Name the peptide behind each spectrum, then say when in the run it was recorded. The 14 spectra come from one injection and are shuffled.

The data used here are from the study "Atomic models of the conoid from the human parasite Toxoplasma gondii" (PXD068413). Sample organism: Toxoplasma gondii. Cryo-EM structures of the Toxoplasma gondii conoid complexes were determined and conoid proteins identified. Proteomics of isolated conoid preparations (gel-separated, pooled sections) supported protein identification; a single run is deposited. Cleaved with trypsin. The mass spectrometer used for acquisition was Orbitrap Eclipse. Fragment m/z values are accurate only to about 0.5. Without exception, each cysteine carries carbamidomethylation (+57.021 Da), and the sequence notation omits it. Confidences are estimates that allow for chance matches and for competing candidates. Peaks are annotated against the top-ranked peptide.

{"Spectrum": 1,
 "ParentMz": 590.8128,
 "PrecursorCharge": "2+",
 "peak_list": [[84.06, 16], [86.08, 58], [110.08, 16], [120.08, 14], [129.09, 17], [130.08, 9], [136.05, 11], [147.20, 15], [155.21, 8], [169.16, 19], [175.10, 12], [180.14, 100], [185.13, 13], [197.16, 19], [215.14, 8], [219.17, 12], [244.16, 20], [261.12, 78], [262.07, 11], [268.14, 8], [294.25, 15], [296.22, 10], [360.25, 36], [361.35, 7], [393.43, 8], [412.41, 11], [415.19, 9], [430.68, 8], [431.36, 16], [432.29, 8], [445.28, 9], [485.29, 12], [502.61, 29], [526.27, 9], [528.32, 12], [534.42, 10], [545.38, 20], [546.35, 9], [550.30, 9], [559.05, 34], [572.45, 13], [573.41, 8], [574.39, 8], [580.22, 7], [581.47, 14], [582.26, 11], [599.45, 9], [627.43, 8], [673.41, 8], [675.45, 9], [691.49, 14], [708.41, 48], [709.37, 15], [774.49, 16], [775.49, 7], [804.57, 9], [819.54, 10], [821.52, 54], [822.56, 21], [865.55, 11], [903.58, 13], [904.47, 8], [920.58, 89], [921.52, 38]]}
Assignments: 110.08 (Imm-H), 120.08 (Imm-F), 129.09 (y1-H2O), 136.05 (Imm-Y), 147.20 (y1), 261.12 (b2), 294.25 (y2), 360.25 (b3), 361.35 (b3 isotope), 431.36 (y3), 528.32 (y4-NH3), 534.42 (y8++), 545.38 (y4), 546.35 (y4 isotope), 708.41 (y5), 709.37 (y5 isotope), 821.52 (y6), 822.56 (y6 isotope), 903.58 (y7-NH3), 904.47 (y7-NH3 isotope), 920.58 (y7), 921.52 (y7 isotope)
Potential peptides:
1) LM(ox)VIYNHFK (99%)
Recorded at 35.6 min

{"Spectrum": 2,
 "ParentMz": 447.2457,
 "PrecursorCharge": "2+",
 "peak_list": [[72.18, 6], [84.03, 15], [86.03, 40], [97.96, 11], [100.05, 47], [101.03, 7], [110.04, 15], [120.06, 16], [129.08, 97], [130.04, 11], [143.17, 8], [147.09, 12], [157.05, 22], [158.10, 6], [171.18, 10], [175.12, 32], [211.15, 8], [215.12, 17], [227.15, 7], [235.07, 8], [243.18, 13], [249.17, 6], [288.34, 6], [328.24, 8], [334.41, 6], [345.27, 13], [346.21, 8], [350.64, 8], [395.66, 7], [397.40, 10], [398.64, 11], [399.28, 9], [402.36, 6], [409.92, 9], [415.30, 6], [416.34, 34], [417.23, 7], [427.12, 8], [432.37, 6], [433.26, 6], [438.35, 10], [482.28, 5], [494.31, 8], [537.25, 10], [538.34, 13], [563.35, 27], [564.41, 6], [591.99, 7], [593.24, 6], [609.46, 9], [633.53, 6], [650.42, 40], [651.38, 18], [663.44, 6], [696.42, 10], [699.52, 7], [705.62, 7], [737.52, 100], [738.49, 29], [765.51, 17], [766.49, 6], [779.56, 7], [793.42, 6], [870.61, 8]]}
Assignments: 72.18 (Imm-V), 86.03 (Imm-L/I), 120.06 (Imm-F), 129.08 (a2), 157.05 (b2), 175.12 (y1), 227.15 (b3-NH3), 288.34 (y2), 328.24 (y3-NH3), 345.27 (y3), 399.28 (y4-NH3), 409.92 (y8-H2O++), 416.34 (y4), 417.23 (y4 isotope), 438.35 (precursor-H2O++), 563.35 (y5), 564.41 (y5 isotope), 650.42 (y6), 651.38 (y6 isotope), 737.52 (y7), 738.49 (y7 isotope)
Potential peptides:
1) GVSSFAGIR (99%)
Recorded at 33.6 min

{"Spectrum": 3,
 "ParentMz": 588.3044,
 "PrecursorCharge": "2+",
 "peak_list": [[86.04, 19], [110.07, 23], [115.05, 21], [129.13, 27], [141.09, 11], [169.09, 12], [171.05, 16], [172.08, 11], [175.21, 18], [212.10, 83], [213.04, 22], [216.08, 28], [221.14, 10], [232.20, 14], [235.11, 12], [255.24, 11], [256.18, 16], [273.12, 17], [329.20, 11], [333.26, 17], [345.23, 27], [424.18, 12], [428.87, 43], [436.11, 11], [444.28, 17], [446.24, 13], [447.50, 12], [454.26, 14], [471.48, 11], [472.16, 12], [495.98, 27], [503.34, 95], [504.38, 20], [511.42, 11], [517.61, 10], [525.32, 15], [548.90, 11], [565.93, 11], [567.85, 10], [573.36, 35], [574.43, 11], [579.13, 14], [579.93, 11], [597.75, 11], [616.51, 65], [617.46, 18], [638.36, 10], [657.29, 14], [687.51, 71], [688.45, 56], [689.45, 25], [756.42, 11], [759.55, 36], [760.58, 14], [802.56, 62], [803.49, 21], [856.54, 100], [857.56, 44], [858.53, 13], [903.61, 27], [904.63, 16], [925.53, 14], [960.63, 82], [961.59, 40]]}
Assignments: 175.21 (y1), 216.08 (b2), 255.24 (b3-H2O), 256.18 (b3-NH3), 273.12 (b3), 333.26 (y3), 446.24 (y4), 503.34 (y5), 504.38 (y5 isotope), 616.51 (y6), 617.46 (y6 isotope), 687.51 (y7), 802.56 (y8), 803.49 (y8 isotope), 903.61 (y9), 904.63 (y9 isotope), 960.63 (y10), 961.59 (y10 isotope)
Potential peptides:
1) TNGTDALGLASR (99%)
Recorded at 34.3 min

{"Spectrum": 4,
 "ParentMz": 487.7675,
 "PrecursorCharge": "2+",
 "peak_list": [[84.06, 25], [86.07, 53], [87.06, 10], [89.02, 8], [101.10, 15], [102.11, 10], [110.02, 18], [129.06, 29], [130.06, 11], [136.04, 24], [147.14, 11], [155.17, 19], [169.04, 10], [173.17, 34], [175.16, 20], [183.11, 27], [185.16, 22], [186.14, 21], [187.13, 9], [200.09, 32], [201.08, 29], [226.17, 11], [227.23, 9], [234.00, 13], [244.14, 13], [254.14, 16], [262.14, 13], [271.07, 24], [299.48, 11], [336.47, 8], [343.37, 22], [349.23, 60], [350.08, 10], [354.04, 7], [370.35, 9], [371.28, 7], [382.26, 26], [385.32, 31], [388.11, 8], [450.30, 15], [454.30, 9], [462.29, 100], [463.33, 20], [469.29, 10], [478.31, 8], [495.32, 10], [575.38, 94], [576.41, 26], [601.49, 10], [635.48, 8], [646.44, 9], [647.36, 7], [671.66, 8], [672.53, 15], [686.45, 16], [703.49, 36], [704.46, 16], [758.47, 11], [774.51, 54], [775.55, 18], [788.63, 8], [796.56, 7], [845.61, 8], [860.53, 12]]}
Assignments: 86.07 (Imm-L/I), 173.17 (a2), 175.16 (y1), 183.11 (b2-H2O), 201.08 (b2), 244.14 (a3 or y2-H2O), 254.14 (b3-H2O), 262.14 (y2), 349.23 (y3), 350.08 (y3 isotope), 382.26 (b4-H2O), 462.29 (y4), 463.33 (y4 isotope), 495.32 (b5-H2O), 575.38 (y5), 576.41 (y5 isotope), 686.45 (y6-NH3), 703.49 (y6), 704.46 (y6 isotope), 774.51 (y7), 775.55 (y7 isotope), 845.61 (y8)
Potential peptides:
1) EAAQLLSSR (99%)
Recorded at 22.6 min

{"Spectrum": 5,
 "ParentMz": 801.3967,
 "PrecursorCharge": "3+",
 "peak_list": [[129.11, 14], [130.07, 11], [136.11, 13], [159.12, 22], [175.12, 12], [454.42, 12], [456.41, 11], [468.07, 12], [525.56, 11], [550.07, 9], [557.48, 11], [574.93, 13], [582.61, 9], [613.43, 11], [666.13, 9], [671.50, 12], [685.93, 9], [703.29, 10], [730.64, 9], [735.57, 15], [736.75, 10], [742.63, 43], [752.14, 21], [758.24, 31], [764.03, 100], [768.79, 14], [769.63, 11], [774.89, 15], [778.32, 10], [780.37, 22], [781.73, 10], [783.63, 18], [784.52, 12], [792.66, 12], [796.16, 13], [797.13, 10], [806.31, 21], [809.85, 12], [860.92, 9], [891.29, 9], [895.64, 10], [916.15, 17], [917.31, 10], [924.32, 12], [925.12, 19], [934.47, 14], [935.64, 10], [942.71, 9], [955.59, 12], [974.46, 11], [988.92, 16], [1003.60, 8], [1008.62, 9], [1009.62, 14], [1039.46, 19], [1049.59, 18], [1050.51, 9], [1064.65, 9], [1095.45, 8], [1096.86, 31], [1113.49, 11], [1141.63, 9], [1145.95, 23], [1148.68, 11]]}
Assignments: 159.12 (Imm-W), 175.12 (y1), 574.93 (y10++), 764.03 (y20+++), 781.73 (y13++), 806.31 (y7), 809.85 (y14++), 860.92 (y15++), 934.47 (y8), 935.64 (y8 isotope), 955.59 (b9), 1049.59 (y9), 1050.51 (y9 isotope), 1096.86 (y19++), 1141.63 (b10), 1148.68 (y10)
Potential peptides:
1) IPDTQQTGNWLVDKANAM(ox)LDR (99%)
Recorded at 69.6 min

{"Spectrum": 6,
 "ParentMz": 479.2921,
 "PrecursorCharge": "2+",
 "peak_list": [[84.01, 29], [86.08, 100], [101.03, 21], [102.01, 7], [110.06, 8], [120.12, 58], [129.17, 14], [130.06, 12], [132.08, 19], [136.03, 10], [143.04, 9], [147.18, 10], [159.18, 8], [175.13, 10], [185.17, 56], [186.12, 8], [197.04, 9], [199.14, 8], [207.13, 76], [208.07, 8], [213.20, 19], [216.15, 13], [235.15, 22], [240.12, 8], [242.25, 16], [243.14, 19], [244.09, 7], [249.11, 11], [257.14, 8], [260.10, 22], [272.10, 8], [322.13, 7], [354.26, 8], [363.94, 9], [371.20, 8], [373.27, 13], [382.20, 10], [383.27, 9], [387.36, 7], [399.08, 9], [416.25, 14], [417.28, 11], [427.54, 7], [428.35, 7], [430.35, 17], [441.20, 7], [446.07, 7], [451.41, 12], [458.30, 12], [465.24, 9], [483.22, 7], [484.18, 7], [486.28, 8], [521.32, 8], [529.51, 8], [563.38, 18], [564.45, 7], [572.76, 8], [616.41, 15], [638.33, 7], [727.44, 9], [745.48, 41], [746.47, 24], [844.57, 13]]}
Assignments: 129.17 (y1-H2O), 147.18 (y1), 159.18 (Imm-W), 185.17 (a2), 213.20 (b2), 242.25 (y2-H2O), 260.10 (y2), 373.27 (y3), 430.35 (y4), 616.41 (y5), 727.44 (y6-H2O), 745.48 (y6), 746.47 (y6 isotope), 844.57 (y7)
Potential peptides:
1) LVEWGLLK (99%)
Recorded at 70.0 min

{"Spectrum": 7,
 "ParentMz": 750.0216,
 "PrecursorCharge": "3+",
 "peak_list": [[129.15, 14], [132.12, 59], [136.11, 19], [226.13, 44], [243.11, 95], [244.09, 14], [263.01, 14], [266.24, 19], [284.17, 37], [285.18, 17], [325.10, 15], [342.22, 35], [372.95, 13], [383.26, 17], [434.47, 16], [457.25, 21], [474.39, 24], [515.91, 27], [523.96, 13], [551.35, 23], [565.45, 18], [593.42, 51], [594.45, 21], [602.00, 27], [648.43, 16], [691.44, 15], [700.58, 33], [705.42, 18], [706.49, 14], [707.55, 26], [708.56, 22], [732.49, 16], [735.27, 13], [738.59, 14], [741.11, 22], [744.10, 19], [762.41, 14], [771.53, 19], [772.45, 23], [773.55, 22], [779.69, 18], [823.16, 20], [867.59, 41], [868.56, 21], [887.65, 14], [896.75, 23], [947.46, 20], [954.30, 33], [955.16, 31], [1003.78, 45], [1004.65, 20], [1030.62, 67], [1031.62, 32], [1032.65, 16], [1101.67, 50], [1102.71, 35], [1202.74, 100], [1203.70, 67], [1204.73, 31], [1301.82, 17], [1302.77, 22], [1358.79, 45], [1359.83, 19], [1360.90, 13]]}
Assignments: 129.15 (y1-H2O), 136.11 (Imm-Y), 226.13 (b2-NH3), 243.11 (b2), 266.24 (y2-H2O), 284.17 (y2), 342.22 (b3), 383.26 (y3), 434.47 (y7++), 457.25 (b4), 515.91 (y8++), 523.96 (b10++), 551.35 (y9++), 565.45 (b11-H2O++), 593.42 (y5), 594.45 (y5 isotope), 602.00 (y10++), 691.44 (b6 or b13++), 707.55 (y6), 762.41 (b7), 771.53 (b14++), 779.69 (y14++), 823.16 (y15++), 867.59 (y7), 868.56 (y7 isotope), 887.65 (y16-H2O++), 896.75 (y16++), 947.46 (b9), 954.30 (y17++), 1003.78 (y18++), 1030.62 (y8), 1031.62 (y8 isotope), 1101.67 (y9), 1102.71 (y9 isotope), 1202.74 (y10), 1203.70 (y10 isotope), 1301.82 (y11), 1358.79 (y12), 1359.83 (y12 isotope)
Potential peptides:
1) NQVDM(ox)SAQGVTAYCNPLVHK (99%)
Recorded at 51.5 min

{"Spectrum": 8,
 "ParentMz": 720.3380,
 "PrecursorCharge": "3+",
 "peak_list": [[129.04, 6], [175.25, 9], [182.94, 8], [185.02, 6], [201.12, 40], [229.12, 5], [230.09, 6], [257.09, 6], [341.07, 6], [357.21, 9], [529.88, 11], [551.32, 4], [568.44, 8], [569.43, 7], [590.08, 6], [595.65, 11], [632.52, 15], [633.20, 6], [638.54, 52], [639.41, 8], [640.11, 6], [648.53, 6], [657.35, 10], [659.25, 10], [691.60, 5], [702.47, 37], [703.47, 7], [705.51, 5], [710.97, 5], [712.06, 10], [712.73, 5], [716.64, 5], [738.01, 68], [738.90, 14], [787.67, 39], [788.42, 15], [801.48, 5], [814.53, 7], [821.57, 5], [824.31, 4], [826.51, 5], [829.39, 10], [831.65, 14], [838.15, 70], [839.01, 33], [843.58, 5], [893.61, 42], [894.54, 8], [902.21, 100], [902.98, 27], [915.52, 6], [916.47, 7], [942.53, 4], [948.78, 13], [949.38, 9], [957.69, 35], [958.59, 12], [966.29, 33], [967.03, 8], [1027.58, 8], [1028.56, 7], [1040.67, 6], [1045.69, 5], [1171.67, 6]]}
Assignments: 175.25 (y1), 201.12 (a2), 229.12 (b2), 357.21 (b3), 529.88 (y8++), 551.32 (b10++), 657.35 (y4), 659.25 (y10++ or b12++), 702.47 (y11++), 738.01 (y12++), 787.67 (y13++), 824.31 (b15-H2O++), 838.15 (y14++), 902.21 (y15++), 966.29 (y16++)
Potential peptides:
1) DLQQTVASEESQGEYYRR (99%)
Recorded at 50.6 min

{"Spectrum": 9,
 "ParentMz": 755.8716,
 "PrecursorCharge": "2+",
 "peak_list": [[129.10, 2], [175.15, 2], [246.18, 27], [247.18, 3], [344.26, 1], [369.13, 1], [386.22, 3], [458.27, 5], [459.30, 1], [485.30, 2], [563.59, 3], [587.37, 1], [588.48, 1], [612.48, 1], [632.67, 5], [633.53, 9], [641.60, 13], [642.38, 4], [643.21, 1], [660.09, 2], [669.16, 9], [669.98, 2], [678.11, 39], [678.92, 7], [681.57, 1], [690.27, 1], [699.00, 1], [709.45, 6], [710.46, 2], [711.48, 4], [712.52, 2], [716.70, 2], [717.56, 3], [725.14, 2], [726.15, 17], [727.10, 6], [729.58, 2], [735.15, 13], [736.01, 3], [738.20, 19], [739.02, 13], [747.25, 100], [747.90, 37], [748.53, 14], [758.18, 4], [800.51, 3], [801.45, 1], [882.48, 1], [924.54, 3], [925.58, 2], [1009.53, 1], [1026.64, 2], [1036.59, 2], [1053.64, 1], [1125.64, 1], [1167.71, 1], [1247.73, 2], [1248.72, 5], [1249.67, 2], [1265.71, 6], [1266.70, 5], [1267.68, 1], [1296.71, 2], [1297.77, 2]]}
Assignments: 175.15 (y1), 246.18 (y2), 386.22 (b4), 458.27 (y4), 459.30 (y4 isotope), 563.59 (y10++), 633.53 (b12++), 641.60 (y11++), 669.16 (b13++), 711.48 (b7), 712.52 (b7 isotope), 747.25 (precursor-H2O++), 800.51 (y7), 801.45 (y7 isotope), 924.54 (b9), 925.58 (b9 isotope), 1247.73 (b12-H2O), 1248.72 (b12-NH3), 1249.67 (b12-NH3 isotope), 1265.71 (b12), 1266.70 (b12 isotope)
Potential peptides:
1) GGDRVPEGREPDAR (99%)
Recorded at 13.1 min

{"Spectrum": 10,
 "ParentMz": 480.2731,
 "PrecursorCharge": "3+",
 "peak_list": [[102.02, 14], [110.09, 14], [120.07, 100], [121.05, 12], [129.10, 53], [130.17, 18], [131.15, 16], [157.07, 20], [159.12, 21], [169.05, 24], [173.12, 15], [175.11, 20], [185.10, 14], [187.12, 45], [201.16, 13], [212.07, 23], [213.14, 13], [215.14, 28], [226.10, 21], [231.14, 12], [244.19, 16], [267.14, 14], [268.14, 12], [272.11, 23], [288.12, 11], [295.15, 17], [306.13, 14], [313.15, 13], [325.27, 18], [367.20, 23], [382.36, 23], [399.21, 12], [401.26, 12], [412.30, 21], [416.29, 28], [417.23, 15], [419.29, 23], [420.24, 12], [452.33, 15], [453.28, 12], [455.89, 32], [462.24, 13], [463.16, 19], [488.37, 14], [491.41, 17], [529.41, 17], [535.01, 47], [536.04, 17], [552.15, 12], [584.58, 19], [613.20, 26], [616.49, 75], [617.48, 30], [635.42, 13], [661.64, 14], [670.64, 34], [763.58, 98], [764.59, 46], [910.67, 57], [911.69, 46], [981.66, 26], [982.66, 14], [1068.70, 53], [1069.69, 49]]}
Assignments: 120.07 (Imm-F), 129.10 (y1-H2O), 187.12 (a2), 215.14 (b2), 244.19 (a3), 272.11 (b3), 382.36 (y6++), 412.30 (b8++), 416.29 (y3), 455.89 (y7++ or b9++), 491.41 (y8++), 529.41 (y4), 535.01 (y9++), 584.58 (y10++), 613.20 (y11++), 616.49 (y5), 617.48 (y5 isotope), 670.64 (y12++), 763.58 (y6), 764.59 (y6 isotope), 910.67 (y7), 981.66 (y8), 982.66 (y8 isotope), 1068.70 (y9)
Potential peptides:
1) VDGVSAFFSLLRK (99%)
Recorded at 88.7 min

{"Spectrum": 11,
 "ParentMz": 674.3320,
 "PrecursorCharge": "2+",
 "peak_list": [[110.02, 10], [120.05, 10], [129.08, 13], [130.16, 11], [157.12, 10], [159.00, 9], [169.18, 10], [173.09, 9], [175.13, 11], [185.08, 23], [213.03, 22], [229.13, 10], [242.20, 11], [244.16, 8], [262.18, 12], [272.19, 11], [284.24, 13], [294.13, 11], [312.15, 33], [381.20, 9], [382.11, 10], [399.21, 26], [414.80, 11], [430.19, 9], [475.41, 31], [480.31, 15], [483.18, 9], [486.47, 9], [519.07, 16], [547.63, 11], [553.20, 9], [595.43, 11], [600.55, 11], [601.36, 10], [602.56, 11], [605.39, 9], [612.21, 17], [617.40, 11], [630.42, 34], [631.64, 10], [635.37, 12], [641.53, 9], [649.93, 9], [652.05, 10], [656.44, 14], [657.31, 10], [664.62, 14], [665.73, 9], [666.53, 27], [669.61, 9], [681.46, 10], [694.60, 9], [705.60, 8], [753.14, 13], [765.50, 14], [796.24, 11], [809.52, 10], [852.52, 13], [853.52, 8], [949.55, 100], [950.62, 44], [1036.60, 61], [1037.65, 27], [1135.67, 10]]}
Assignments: 120.05 (Imm-F), 157.12 (y1-H2O), 175.13 (y1), 185.08 (a2), 213.03 (b2), 244.16 (y2-H2O), 262.18 (y2), 284.24 (a3), 294.13 (b3-H2O), 312.15 (b3), 381.20 (b4-H2O), 399.21 (b4), 475.41 (y9++), 480.31 (y4), 595.43 (y5), 765.50 (y7), 852.52 (y8), 853.52 (y8 isotope), 949.55 (y9), 950.62 (y9 isotope), 1036.60 (y10), 1037.65 (y10 isotope), 1135.67 (y11)
Potential peptides:
1) DPVSPSVADAFSR (99%)
Recorded at 59.1 min

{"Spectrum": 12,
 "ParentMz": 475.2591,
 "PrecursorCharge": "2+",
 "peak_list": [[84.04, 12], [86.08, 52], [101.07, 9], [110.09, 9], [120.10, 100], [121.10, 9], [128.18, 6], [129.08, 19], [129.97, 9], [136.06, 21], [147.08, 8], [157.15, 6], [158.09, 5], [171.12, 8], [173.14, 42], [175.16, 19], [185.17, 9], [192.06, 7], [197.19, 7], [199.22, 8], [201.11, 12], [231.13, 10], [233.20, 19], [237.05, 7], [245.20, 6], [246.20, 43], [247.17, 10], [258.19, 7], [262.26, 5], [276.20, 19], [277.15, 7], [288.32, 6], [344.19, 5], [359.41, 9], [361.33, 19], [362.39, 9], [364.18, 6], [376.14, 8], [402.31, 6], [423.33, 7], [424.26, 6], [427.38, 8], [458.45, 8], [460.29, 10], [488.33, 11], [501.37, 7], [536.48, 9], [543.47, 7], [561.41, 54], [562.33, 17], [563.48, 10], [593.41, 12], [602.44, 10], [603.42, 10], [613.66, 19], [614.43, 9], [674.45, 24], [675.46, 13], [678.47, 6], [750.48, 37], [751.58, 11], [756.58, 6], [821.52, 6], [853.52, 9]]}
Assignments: 86.08 (Imm-L/I), 101.07 (a2), 120.10 (Imm-F), 129.08 (b2), 157.15 (y1-H2O), 175.16 (y1), 246.20 (y2), 258.19 (b3-H2O), 276.20 (b3), 344.19 (y3-NH3), 361.33 (y3), 402.31 (y7-H2O++), 460.29 (y4), 543.47 (y5-H2O), 561.41 (y5), 562.33 (y5 isotope), 674.45 (y6), 675.46 (y6 isotope), 821.52 (y7)
Potential peptides:
1) AGFLTVDAR (98%)
Recorded at 44.2 min

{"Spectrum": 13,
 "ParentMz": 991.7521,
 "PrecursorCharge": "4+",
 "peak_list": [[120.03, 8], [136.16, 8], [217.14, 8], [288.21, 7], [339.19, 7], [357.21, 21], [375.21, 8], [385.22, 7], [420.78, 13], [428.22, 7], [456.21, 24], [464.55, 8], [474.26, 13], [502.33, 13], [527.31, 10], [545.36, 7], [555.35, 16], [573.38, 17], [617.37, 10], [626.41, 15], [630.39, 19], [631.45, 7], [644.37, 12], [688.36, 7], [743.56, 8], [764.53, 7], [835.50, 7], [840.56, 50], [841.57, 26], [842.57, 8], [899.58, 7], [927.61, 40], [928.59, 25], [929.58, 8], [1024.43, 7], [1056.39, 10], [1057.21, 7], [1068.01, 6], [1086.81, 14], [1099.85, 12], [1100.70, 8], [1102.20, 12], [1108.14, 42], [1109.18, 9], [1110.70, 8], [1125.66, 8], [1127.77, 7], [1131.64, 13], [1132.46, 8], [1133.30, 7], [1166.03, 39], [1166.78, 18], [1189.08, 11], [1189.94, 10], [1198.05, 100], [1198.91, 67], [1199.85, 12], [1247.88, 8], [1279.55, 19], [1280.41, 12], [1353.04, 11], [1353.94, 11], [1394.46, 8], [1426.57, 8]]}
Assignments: 120.03 (Imm-F), 136.16 (Imm-Y), 217.14 (b2), 288.21 (b3), 357.21 (b4-H2O), 375.21 (b4), 420.78 (y10++), 428.22 (y5-NH3), 456.21 (b5-H2O), 464.55 (y11++), 474.26 (b5), 502.33 (y6), 545.36 (a6), 555.35 (b6-H2O or y7-H2O), 573.38 (y7), 626.41 (b7-H2O), 630.39 (y8), 631.45 (y8 isotope), 644.37 (b7), 743.56 (y9), 840.56 (y10), 841.57 (y10 isotope), 899.58 (b10), 927.61 (y11), 928.59 (y11 isotope), 1056.39 (y22++), 1099.85 (y23++), 1110.70 (y13-NH3), 1127.77 (y13), 1131.64 (y34+++), 1198.05 (y25++), 1279.55 (y26++), 1353.04 (y27++), 1426.57 (y28++)
Potential peptides:
1) TDASVVAPASTLM(ox)FYPVSPRPEAQTGM(ox)SLSPLGAGGLGAK (99%)
Recorded at 87.5 min

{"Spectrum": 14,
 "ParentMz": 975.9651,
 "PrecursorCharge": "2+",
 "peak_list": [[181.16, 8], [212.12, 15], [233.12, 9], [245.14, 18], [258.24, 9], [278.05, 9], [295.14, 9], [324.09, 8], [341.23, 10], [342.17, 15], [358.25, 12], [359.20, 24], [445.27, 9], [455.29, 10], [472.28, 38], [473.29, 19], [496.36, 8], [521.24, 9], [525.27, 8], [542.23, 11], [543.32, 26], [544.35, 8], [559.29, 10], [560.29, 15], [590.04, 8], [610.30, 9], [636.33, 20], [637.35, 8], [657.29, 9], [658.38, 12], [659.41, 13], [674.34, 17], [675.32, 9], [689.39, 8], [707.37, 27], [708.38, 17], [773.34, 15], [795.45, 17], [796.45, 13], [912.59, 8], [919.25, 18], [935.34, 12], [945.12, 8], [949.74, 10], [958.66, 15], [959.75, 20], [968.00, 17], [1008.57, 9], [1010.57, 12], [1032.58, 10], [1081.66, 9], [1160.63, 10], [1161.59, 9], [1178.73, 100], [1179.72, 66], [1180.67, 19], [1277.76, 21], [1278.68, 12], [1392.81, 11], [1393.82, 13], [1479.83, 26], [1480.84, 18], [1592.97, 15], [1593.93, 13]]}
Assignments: 212.12 (b2), 258.24 (y2-H2O), 341.23 (b3-H2O), 342.17 (b3-NH3), 358.25 (y3-NH3), 359.20 (b3), 455.29 (b4-NH3 or y4-NH3), 472.28 (b4 or y4), 525.27 (y5-H2O), 542.23 (b5-NH3), 543.32 (y5), 544.35 (y5 isotope), 559.29 (b5), 590.04 (y11++), 657.29 (b6-NH3), 658.38 (y6), 674.34 (b6), 675.32 (b6 isotope), 773.34 (b7), 795.45 (y7), 919.25 (y17++), 1010.57 (y9), 1081.66 (y10), 1160.63 (y11-H2O), 1161.59 (y11-H2O isotope), 1178.73 (y11), 1179.72 (y11 isotope), 1277.76 (y12), 1278.68 (y12 isotope), 1392.81 (y13), 1479.83 (y14 or b14), 1592.97 (y15), 1593.93 (y15 isotope)
Potential peptides:
1) NPM(ox)LSDVPASQHDAPVEK (99%)
Recorded at 31.3 min